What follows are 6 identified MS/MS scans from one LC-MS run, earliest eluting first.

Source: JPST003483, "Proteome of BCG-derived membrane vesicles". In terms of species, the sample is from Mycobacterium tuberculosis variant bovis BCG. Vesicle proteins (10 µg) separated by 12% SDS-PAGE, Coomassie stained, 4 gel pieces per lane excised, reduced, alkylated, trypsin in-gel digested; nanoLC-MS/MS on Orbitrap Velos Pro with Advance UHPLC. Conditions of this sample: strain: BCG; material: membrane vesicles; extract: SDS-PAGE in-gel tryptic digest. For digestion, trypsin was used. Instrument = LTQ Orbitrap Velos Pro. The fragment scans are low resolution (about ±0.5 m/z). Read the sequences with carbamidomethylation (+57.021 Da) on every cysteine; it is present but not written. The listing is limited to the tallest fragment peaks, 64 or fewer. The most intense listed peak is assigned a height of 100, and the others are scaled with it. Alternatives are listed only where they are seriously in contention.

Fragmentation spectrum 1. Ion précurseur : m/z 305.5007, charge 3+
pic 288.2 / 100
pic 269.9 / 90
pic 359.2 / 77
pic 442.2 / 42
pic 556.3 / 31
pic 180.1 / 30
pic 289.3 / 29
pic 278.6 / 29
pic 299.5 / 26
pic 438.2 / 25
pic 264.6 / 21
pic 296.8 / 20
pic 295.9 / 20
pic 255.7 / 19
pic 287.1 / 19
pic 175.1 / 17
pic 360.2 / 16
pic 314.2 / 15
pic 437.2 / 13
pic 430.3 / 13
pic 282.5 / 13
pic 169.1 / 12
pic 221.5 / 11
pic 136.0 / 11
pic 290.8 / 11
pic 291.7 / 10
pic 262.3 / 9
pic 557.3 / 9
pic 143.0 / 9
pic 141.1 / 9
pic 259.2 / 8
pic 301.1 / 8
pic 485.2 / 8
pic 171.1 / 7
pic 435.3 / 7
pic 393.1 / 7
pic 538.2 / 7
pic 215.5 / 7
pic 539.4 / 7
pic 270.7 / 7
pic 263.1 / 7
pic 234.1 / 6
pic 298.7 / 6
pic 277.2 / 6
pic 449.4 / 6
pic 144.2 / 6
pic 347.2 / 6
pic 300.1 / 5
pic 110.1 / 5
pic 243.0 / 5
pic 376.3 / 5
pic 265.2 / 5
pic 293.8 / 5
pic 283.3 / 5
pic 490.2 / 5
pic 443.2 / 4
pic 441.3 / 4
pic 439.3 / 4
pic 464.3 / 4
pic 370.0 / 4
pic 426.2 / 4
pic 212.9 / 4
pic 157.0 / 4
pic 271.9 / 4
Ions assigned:
110.1  imm. H
136.0  imm. Y
175.1  y1
180.1  y3^2+
259.2  y5^2+
278.6  b5^2+
288.2  y2
301.1  b2
314.2  b6^2+
359.2  y3
360.2  y3 M+1
376.3  y7^2+
430.3  y4
485.2  b4
556.3  b5
557.3  b5 M+1
Possible sequences:
#1 YHPSAALR 99%
PTMs: none | Precursor error: +3.6 ppm | From protein: Cytochrome bc1 complex cytochrome b subunit (qcrB, P9WP37) | Species: Mycobacterium tuberculosis | Neutral mass: 913.480 Da

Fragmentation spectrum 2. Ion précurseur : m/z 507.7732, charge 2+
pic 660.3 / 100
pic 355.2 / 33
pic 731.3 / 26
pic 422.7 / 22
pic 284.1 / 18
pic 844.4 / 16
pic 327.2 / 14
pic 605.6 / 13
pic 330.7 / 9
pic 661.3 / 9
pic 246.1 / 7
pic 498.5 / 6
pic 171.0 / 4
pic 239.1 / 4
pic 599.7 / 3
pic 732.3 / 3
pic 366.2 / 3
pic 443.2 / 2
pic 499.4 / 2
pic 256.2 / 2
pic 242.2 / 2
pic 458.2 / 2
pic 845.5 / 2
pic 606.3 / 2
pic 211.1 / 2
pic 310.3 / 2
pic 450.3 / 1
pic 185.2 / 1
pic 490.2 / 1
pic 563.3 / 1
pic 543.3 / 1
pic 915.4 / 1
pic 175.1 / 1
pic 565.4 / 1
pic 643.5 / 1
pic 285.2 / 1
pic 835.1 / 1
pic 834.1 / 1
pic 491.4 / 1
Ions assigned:
171.0  b2
175.1  y1
256.2  a3
284.1  b3
327.2  a4
330.7  y5^2+
355.2  b4
366.2  y6^2+
422.7  y7^2+
458.2  y8^2+
660.3  y5
661.3  y5 M+1
731.3  y6
732.3  y6 M+1
844.4  y7
845.5  y7 M+1
Possible sequences:
#1 VALAPLCDR 99%
PTMs: only the fixed ones | Precursor error: -0.9 ppm | From protein: Hydrophilic compounds import ATP-binding/permease protein BacA (bacA, P9WQI9) | Species: Mycobacterium tuberculosis | Neutral mass: 1013.532 Da

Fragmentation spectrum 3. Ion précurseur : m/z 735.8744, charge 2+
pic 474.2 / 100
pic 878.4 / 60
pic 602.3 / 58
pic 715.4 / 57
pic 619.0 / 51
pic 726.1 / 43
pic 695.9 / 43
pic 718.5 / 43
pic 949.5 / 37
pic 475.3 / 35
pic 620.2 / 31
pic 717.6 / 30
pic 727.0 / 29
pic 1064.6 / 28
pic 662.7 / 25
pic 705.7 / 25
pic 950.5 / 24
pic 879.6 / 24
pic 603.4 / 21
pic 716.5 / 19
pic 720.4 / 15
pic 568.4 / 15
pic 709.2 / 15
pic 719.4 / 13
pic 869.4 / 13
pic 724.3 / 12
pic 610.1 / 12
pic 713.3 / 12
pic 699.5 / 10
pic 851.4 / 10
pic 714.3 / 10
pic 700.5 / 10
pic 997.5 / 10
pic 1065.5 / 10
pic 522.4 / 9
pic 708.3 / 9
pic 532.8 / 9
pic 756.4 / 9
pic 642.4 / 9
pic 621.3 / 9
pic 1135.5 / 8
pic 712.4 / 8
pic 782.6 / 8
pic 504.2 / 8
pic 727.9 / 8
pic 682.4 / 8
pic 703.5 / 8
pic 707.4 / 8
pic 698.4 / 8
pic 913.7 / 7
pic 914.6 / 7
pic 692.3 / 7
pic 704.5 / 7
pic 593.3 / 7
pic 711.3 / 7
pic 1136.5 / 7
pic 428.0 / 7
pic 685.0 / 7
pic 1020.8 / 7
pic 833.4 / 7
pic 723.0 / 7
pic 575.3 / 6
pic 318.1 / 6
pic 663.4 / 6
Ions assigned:
318.1  b3-18
474.2  y4
475.3  y4 M+1
504.2  b5-18
522.4  b5
532.8  y9^2+
568.4  y10^2+
575.3  b6-18
593.3  b6
602.3  y5
603.4  y5 M+1
619.0  y11^2+
698.4  y6-17
715.4  y6
716.5  y6 M+1
756.4  b7
851.4  b8-18
869.4  b8
878.4  y7
879.6  y7 M+1
949.5  y8
950.5  y8 M+1
997.5  b9
1064.6  y9
1065.5  y9 M+1
1135.5  y10
1136.5  y10 M+1
Possible sequences:
#1 FSTADAYLKPAMR 99%
PTMs: none | Precursor error: +0.4 ppm | From protein: Uncharacterized GMC-type oxidoreductase Rv1279 (Rv1279, P9WMV5) | Species: Mycobacterium tuberculosis | Neutral mass: 1469.734 Da

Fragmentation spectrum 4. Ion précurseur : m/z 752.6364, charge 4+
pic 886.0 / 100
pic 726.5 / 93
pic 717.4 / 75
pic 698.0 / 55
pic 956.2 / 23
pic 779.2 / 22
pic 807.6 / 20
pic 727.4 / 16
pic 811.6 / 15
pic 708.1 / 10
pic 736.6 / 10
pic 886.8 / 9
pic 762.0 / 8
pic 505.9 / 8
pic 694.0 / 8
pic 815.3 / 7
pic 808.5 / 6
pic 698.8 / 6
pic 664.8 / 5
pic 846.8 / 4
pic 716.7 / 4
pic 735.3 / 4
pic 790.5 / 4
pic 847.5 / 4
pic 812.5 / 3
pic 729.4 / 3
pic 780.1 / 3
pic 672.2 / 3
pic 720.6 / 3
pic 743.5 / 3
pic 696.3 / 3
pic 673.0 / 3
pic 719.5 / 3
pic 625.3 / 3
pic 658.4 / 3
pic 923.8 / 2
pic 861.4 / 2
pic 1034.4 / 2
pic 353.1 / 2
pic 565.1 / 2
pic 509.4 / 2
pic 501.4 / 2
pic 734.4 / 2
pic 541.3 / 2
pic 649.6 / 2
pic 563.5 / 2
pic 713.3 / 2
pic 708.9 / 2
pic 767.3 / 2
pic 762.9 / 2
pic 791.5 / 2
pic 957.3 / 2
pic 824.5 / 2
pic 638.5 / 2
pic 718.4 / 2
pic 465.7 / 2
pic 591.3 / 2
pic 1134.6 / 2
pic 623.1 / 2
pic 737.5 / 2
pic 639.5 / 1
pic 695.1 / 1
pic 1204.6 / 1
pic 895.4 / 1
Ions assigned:
353.1  b4
501.4  y4
505.9  y9^2+
563.5  y10^2+
658.4  b13^2+
694.0  b14^2+
698.0  y13^2+
726.5  y14^2+
743.5  b15^2+
762.0  y15^2+
779.2  b16^2+
807.6  b17^2+
811.6  y16^2+
861.4  b9
886.0  y26^3+
956.2  y28^3+
Possible sequences:
#1 AAPIPDPAKPDELAVAGPGDDPAEPDGIRR 99%
PTMs: none | Precursor error: +3.9 ppm | From protein: Phosphatidylglycerol--prolipoprotein diacylglyceryl transferase (lgt, P9WK93) | Species: Mycobacterium tuberculosis | Neutral mass: 3006.516 Da

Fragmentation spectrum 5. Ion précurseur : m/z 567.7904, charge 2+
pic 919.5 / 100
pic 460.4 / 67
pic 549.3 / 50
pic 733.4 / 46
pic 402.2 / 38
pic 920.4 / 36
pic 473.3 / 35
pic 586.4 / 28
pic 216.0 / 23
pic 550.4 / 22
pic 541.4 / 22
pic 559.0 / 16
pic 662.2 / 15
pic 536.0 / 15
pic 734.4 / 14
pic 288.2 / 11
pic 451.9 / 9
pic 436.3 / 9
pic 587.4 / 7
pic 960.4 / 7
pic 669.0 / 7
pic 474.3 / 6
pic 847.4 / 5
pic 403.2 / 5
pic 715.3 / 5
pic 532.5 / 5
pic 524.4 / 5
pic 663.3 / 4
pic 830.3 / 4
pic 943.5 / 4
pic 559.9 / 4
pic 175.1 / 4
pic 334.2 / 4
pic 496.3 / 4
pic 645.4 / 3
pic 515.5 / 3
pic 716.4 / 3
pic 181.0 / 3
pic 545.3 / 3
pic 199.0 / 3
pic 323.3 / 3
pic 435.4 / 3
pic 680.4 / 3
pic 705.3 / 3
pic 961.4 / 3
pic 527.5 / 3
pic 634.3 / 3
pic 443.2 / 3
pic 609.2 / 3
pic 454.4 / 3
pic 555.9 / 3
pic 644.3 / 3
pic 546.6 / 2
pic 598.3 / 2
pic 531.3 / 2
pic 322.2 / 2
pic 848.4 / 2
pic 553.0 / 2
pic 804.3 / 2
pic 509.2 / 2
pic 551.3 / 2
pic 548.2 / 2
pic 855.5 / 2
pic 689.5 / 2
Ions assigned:
175.1  y1
199.0  b2-17
216.0  b2
288.2  y2
402.2  y3 or b3
460.4  y7^2+
473.3  y4
474.3  y4 M+1
549.3  b4
550.4  b4 M+1
559.0  p-18^2+
586.4  y5
587.4  y5 M+1
634.3  a5
644.3  b5-18
662.2  b5
663.3  b5 M+1
705.3  a6
715.3  b6-18
733.4  y6
734.4  y6 M+1
830.3  b7-17
847.4  b7
848.4  b7 M+1
919.5  y7
920.4  y7 M+1
943.5  b8-17
960.4  b8
961.4  b8 M+1
Possible sequences:
#1 SQWM[+15.9949]LANLR 99%
PTMs: oxidation on M4 | Precursor error: +1.0 ppm | Neutral mass: 1133.566 Da

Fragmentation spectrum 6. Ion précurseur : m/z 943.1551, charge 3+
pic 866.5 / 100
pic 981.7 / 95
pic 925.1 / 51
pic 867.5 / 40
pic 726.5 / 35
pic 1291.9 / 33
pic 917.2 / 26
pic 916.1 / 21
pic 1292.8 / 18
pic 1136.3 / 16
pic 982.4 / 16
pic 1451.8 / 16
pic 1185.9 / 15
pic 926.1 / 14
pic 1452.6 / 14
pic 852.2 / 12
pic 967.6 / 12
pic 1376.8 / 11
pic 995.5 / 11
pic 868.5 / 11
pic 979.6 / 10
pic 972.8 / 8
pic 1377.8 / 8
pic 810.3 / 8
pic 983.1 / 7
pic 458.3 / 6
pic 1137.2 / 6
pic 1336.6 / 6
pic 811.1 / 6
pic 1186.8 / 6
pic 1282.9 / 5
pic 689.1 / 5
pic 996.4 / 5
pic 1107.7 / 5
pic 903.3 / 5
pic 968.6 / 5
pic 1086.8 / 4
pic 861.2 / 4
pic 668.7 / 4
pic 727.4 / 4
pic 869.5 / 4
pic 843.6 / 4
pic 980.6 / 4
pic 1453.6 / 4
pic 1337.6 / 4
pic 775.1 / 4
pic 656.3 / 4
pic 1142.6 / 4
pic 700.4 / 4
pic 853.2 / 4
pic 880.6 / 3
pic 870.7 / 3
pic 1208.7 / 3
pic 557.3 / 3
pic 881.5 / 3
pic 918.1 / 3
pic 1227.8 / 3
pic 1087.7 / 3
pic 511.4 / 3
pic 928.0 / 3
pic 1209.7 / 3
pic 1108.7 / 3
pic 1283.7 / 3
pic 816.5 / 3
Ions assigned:
458.3  y4
557.3  y5
656.3  y6
689.1  y13^2+
726.5  b13^2+
775.1  b14^2+
843.6  y16^2+
852.2  b16-18^2+
866.5  y8
867.5  y8 M+1
880.6  b8
916.1  b17-18^2+
917.2  y17^2+
925.1  b17^2+
972.8  b18-18^2+ or b18-17^2+
979.6  y9
980.6  y9 M+1
981.7  b18^2+
995.5  b9
996.4  b9 M+1
1086.8  b20^2+
1107.7  y10
1108.7  y10 M+1
1136.3  b21^2+
1142.6  b10
1185.9  b22^2+
1208.7  y11
1209.7  y11 M+1
1291.9  b24^2+
1336.6  b12
1337.6  b12 M+1
1376.8  y13
1377.8  y13 M+1
1451.8  b13
1452.6  b13 M+1
Possible sequences:
#1 [-17.0265]-QVGDILRDDFGHDPATQIPIVVPDAR 99%
PTMs: cyclisation to pyroglutamate on the N-terminus | Precursor error: +4.7 ppm | Neutral mass: 2826.443 Da